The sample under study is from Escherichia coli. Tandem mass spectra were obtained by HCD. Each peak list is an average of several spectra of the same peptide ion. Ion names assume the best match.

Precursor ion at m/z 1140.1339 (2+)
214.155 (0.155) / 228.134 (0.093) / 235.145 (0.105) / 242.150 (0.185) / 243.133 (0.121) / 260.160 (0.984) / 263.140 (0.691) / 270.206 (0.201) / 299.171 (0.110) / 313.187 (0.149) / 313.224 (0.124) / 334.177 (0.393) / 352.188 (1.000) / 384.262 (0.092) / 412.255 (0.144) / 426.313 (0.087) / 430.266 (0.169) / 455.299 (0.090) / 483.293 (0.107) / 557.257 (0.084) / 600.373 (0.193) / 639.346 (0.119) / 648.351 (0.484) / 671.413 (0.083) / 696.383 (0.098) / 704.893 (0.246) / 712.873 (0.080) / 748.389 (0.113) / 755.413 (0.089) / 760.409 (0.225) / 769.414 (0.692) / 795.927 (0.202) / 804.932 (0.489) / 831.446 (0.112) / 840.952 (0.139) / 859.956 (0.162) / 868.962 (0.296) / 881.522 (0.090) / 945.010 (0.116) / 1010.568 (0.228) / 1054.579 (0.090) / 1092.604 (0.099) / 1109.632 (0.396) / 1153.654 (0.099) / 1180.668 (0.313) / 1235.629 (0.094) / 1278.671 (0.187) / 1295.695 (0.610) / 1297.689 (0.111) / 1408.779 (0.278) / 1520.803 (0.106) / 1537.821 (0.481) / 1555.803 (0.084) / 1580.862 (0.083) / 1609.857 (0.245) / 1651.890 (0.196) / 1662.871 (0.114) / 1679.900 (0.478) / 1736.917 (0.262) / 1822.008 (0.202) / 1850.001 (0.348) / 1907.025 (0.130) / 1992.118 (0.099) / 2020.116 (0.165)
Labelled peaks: 260.160 is y2; 430.266 is y4; 600.373 is y6; 671.413 is y7; 242.150 is b2; 313.187 is b3; 881.522 is b8; 1010.568 is b9; 1109.632 is b10; 1180.668 is b11; 1295.695 is b12; 648.351 is b12(2+); 1408.779 is b13; 704.893 is b13(2+); 1537.821 is b14; 769.414 is b14(2+); 804.932 is b15(2+); 1679.900 is b16; 1736.917 is b17; 868.962 is b17(2+); 1850.001 is b18; 1907.025 is b19; 2020.116 is b20; 243.133 is y2-NH3; 412.255 is y4-H2O; 1092.604 is b10-NH3; 1278.671 is b12-NH3; 639.346 is b12-H2O(2+); 696.383 is b13-NH3(2+); 1520.803 is b14-NH3; 760.409 is b14-H2O(2+); 795.927 is b15-H2O(2+); 1662.871 is b16-NH3; 831.446 is b16-H2O(2+); 859.956 is b17-H2O(2+); 945.010 is b19-H2O(2+); 214.155 is a2; 1651.890 is a16; 1822.008 is a18; 1992.118 is a20; 228.134 is int GIG; 299.171 is int AGIG
Putative peptide: QIALALRDEVADLEAAGIGIIQ 99%
Modified residues: none
Molecular formula: C100H171N27O33
Theoretical neutral mass: 2278.2533 Da
Backbone bonds with an ion: 15 of 21
Protein: 5-methyltetrahydropteroyltriglutamate--homocysteine methyltransferase (metE, P25665)
Location: 576-597
Residues whose order the peaks leave open: Q1-I2, L4-D8, I21-Q22